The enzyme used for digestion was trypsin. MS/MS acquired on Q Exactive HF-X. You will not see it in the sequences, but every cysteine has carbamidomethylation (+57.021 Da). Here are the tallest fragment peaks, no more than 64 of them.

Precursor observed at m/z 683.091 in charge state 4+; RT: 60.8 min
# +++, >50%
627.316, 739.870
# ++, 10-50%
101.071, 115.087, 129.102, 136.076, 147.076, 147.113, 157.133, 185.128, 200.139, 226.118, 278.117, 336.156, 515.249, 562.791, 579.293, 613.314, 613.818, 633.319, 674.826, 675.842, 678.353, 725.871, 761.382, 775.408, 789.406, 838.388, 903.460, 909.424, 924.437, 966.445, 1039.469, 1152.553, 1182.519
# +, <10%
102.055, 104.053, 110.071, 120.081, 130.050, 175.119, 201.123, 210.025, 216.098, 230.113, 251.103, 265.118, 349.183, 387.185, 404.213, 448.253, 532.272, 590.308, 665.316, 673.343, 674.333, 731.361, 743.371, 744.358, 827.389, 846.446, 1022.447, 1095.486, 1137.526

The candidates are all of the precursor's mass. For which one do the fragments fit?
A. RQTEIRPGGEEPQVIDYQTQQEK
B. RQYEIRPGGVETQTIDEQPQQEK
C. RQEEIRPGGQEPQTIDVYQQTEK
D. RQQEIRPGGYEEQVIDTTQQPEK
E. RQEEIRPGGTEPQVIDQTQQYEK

The answer is A. Matched b and y fragment ions: 14 for A, 5 for B, 2 for C, 1 for D and 10 for E.

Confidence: 0.99
Peak identities: 739.870 b13++ | 627.316 b11++ | 789.406 b14++ | 129.102 y1-H2O | 1039.469 y8 | 903.460 b16++ | 136.076 imm. Y | 633.319 y5 | 924.437 y7 | 226.118 int PQ | 562.791 b10++ | 147.113 y1 | 761.382 y6 | 101.071 imm. Q | 1152.553 y9 | 675.842 b12++ | 731.361 b13-NH3++ | 387.185 y3-NH3 | 102.055 imm. E | 404.213 y3 | 743.371 y6-H2O | 1022.447 y8-NH3 | 532.272 y4 | 230.113 int QT | 744.358 y6-NH3
Likely co-fragmented peptide: LASEGACVMVSSR, 2+, precursor 683.83. Ions: 175.119 y1 | 185.128 b2 | 349.183 y3 | 448.253 y4 | 579.293 y5 | 838.388 y7 | 909.424 y8 | 966.445 y9 | 1095.486 y10 | 1182.519 y11